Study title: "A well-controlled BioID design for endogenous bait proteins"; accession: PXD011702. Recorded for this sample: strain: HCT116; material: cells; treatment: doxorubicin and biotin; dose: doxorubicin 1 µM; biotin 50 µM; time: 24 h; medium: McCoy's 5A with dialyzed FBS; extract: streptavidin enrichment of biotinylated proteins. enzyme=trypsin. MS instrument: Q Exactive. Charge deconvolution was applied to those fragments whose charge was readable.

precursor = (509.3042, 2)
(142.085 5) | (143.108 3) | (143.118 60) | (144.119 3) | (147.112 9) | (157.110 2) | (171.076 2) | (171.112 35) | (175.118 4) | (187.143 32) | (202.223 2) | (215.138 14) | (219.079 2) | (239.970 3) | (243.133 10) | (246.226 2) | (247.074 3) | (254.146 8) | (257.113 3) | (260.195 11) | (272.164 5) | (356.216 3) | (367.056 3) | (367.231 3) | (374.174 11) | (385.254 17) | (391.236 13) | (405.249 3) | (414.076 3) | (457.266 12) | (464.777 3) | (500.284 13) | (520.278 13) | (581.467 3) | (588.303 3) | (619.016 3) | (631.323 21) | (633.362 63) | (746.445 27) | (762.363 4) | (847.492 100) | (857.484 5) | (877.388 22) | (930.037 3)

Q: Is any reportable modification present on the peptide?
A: No.

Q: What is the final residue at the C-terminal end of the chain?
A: The residue is lysine (K).

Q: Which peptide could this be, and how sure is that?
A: AVTILEMIK
Reliability: 0.99

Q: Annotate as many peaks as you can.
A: 143.118 a2 | 144.119 a2 isotope | 147.112 y1 | 171.112 b2 | 187.143 internal-TI-CO | 215.138 internal-TI | 243.133 internal-LE | 254.146 b3-H2O | 260.195 y2 | 356.216 internal-ILE | 367.231 b4-H2O | 374.174 internal-LEM | 391.236 y3 | 457.266 internal-TILE | 464.777 y8-H2O++ | 520.278 y4 | 633.362 y5 | 746.445 y6 | 847.492 y7